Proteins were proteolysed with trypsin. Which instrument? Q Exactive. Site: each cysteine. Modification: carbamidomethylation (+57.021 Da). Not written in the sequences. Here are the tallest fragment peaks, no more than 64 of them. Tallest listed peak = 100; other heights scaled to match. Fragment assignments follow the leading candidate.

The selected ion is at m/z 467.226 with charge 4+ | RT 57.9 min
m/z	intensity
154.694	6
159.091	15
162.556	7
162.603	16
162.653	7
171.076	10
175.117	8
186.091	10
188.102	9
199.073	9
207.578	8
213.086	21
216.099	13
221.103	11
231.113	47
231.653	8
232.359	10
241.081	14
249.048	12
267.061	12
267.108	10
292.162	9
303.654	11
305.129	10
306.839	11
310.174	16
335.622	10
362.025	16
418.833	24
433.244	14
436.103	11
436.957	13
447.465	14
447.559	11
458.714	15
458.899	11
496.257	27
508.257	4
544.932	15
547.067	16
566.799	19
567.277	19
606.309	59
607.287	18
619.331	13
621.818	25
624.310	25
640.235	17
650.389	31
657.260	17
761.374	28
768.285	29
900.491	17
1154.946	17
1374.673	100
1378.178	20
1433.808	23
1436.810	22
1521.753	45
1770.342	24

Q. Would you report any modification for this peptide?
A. The answer is no.

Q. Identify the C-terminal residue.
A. Lysine [K].

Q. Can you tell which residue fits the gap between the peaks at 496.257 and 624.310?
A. The interval measures 128.053 and matches glutamine (Q), residue mass 128.059.

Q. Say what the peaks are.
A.
- y2 +YK, 310.17
- y3 +W, 496.26
- y4 +Q, 624.31
- y6(2+) +LK, 433.24
- y10, 1374.67
- y10(3+), 458.90
- y11 +F, 1521.75
- y11(2+), 761.37
- b2 +NT, 216.10
- y2-18, 292.16
- y4-17, 607.29
- y9-18(2+), 621.82
- b2-17, 199.07
- a2, 188.10
- W immonium, 159.09

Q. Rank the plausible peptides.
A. NTEFNEHELKQWYK
P(correct): 0.99
Next best: none found

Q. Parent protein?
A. Visinin-like protein 1 (LOC113062857, A0A6P6LVV4, Carassius auratus), residues 19 to 32 (shared; other genes: 3).

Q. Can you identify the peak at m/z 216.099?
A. m/z 216.099 represents b2, namely the first 2 residues (NT), charge 1+.

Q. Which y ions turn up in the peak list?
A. y2, y3, y4, y6, y10 and y11.